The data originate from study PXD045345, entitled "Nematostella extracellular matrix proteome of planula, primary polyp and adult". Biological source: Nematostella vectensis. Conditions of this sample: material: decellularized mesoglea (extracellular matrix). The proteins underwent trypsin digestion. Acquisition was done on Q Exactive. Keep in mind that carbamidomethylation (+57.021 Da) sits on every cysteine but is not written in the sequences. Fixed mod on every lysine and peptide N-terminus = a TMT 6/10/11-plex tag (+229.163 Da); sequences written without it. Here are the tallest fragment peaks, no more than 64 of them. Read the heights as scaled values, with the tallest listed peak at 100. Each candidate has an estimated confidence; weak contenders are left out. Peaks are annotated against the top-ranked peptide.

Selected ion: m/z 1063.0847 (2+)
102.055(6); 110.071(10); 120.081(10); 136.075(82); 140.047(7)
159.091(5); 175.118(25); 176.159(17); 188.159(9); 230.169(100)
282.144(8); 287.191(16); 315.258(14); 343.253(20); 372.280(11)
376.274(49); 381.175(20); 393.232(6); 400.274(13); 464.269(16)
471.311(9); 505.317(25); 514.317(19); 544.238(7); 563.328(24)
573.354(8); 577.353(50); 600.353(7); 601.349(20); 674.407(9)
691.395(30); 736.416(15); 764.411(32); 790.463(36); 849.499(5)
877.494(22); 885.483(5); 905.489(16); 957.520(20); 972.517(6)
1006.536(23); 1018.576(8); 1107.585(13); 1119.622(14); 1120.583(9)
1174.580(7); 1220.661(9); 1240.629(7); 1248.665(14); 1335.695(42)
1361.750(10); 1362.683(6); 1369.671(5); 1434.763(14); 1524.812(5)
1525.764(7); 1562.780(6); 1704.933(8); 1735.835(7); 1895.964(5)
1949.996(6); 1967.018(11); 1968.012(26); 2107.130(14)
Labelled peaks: 102.055 = E immonium, 136.075 = Y immonium, 159.091 = W immonium, 230.169 = cleaved tag, 287.191 = b1, 372.280 = a2, 376.274 = y1, 400.274 = b2, 505.317 = y2, 514.317 = b3, 573.354 = a4, 601.349 = b4, 691.395 = y3, 736.416 = a5, 764.411 = b5, 790.463 = y4, 849.499 = a6, 877.494 = b6, 905.489 = y5, 1006.536 = b7, 1018.576 = y6, 1107.585 = b8, 1119.622 = y7, 1220.661 = b9, 1248.665 = y8, 1335.695 = b10, 1361.750 = y9, 1434.763 = b11, 1524.812 = y10
Possible peptides:
1. GLNSYIETLDVWEK - confident
Molecular formula: C92[13C]8H155N19[15N]2O29
Calculated monoisotopic mass: 2124.1509 Da
Matched intensity: 61%
Backbone bonds with an ion: 13 of 13
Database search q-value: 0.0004
Protein: Asteroid domain-containing protein (NEMVEDRAFT_v1g242074, A7S0X2)
Residues: 5-18
Species: Nematostella vectensis
Observed mass: 2124.155 Da
Residues the ladder does not order: none